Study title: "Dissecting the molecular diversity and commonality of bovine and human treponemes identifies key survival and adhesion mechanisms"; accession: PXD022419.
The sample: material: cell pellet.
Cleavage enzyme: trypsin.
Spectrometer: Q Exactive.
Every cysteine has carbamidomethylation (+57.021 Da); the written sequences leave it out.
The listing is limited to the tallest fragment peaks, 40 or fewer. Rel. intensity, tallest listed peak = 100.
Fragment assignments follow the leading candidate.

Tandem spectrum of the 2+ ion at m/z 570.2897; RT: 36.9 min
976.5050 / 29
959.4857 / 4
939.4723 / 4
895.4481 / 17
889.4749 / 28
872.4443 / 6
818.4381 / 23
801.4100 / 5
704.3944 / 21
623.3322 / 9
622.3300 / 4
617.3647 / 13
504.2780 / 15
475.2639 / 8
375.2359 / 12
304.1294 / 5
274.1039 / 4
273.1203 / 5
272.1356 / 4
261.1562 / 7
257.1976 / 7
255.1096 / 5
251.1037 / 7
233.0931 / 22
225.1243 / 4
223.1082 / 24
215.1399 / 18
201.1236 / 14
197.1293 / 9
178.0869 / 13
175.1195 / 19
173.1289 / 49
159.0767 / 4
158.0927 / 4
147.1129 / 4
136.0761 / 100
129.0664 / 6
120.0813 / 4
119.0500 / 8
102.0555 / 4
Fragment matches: 175.1195 = y(1) +R, 375.2359 = y(3) +SI, 504.2780 = y(4) +E, 617.3647 = y(5) +I, 704.3944 = y(6) +S, 818.4381 = y(7) +N, 889.4749 = y(8) +A, 976.5050 = y(9) +S, 251.1037 = b(2) +YS, 158.0927 = y(1)-NH3, 801.4100 = y(7)-NH3, 872.4443 = y(8)-NH3, 959.4857 = y(9)-NH3, 233.0931 = b(2)-H2O, 304.1294 = b(3)-H2O, 223.1082 = a(2), 159.0767 = int SA, 173.1289 = int SI-CO, 201.1236 = int SI, 255.1096 = int SAN-H2O, 273.1203 = int SAN, 102.0555 = Imm-E, 136.0761 = Imm-Y
Likeliest peptide: YSANSIESIR (confident)
Theoretical neutral mass: 1138.5619 Da; Error: +2.6 ppm; Share of listed intensity explained: 76%; Cleavages seen: 8 of 9; Measured neutral mass: 1138.565 Da